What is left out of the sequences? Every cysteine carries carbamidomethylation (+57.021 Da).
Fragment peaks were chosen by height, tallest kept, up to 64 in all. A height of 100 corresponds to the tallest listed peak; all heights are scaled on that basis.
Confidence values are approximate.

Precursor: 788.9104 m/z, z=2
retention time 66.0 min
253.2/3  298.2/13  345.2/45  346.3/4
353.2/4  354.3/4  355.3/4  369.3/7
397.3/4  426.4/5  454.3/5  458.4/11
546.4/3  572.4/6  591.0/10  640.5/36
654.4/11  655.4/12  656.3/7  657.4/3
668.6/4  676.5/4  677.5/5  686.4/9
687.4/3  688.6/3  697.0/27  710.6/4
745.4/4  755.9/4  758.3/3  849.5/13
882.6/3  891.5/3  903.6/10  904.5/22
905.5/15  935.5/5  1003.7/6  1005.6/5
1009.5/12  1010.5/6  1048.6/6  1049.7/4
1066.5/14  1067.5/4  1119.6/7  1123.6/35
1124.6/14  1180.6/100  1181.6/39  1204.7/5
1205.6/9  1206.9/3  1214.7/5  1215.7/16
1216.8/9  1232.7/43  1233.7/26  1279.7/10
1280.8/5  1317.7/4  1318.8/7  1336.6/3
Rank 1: LALVGGGCYNNLPTK
Confidence: high, 99%
Modifications: only the fixed ones
Error: -1.1 ppm
Matched intensity: 76%
Bonds covered: 11 of 14
Protein: Histidine--tRNA ligase (hisS, Q601R3)
Residues: 283-297
Taxon: Mesomycoplasma hyopneumoniae
Measured neutral mass: 1575.806 Da
Residues whose order the peaks leave open: L1-A2, P13-K15
Annotation: 1180.6 [y11]; 345.2 [y3]; 1232.7 [b12]; 1181.6 [y11 M+1]; 640.5 [y12++]; 1123.6 [y10]; 697.0 [y13++]; 1233.7 [b12 M+1]; 1215.7 [b12-NH3]; 1124.6 [y10 M+1]; 1066.5 [y9]; 849.5 [y7]; 298.2 [b3]; 1009.5 [y8]; 458.4 [y4]; 591.0 [y11++]; 1279.7 [y12]; 686.4 [y6]; 1216.8 [b12-NH3 M+1]; 369.3 [a4]; 1119.6 [b11]; 1048.6 [y9-H2O]; 572.4 [y5]; 1010.5 [y8 M+1]; 1214.7 [b12-H2O]; 1204.7 [a12]; 454.3 [b5]; 1280.8 [y12 M+1]; 1005.6 [b10]; 426.4 [a5]; 397.3 [b4]; 1067.5 [y9 M+1]; 1049.7 [y9-H2O M+1]; 891.5 [b9]; 687.4 [y6 M+1]

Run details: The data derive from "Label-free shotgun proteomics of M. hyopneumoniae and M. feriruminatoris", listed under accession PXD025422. Organisms in this study: Mesomycoplasma hyopneumoniae 232 and Mycoplasma feriruminatoris. Enzymatic digestion was performed using trypsin. The instrument was LTQ Orbitrap Velos, and the fragmentation method was CID. Fragment masses are of low resolution, good to about 0.5 m/z.